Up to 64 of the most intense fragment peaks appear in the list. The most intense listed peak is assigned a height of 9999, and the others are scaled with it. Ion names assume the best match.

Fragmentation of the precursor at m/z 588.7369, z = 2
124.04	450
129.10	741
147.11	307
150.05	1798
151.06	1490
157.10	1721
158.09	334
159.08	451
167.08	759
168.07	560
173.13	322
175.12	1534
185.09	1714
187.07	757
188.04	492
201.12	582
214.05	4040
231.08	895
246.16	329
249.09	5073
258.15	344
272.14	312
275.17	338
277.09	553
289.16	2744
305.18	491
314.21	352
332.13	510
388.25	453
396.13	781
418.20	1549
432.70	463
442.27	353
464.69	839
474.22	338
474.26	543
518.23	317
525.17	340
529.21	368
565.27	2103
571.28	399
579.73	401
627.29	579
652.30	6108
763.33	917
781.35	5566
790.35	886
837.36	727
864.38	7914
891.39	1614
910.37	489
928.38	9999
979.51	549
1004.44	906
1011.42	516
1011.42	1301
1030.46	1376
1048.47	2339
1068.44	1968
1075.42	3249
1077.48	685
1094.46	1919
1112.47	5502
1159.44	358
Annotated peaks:
- 175.12: y1
- 289.16: y2
- 418.20: y3
- 565.27: y4
- 652.30: y5
- 781.35: y6
- 928.38: y7
- 464.69: y7(2+)
- 1075.42: y8
- 249.09: b2
- 396.13: b3
- 525.17: b4
- 158.09: y1-NH3
- 272.14: y2-NH3
- 763.33: y6-H2O
- 864.38: y7-CH4SO
- 910.37: y7-H2O
- 432.70: y7-CH4SO(2+)
- 1011.42: y8-CH4SO
- 529.21: y8-H2O(2+)
- 185.09: b2-CH4SO
- 231.08: b2-H2O
- 332.13: b3-CH4SO
- 579.73: prec-H2O(2+)
- 277.09: int(M(+15.99)E)
Call: TM(+15.99)M(+15.99)ESFENR (confidence 99%)
Mods: oxidation on M2 and oxidation on M3
Observed mass: 1175.459 Da
Order not shown by the fragments: none

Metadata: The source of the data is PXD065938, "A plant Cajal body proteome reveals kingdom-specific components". Source species: Nicotiana benthamiana. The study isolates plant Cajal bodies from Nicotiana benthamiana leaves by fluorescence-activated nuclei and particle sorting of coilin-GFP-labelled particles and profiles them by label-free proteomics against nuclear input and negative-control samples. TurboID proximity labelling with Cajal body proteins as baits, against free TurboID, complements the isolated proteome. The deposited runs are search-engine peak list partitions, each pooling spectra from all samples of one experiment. Conditions of this sample: material: leaf nuclear fractions and isolated Cajal bodies; extract: fluorescence-activated sorted nuclei and particles, crosslink reversed; method: label-free, Orbitrap Exploris 480, top20 HCD; pooled peak list. Proteolysis was carried out with trypsin. Fragment peaks have been charge-reduced to 1+ wherever their charge could be determined.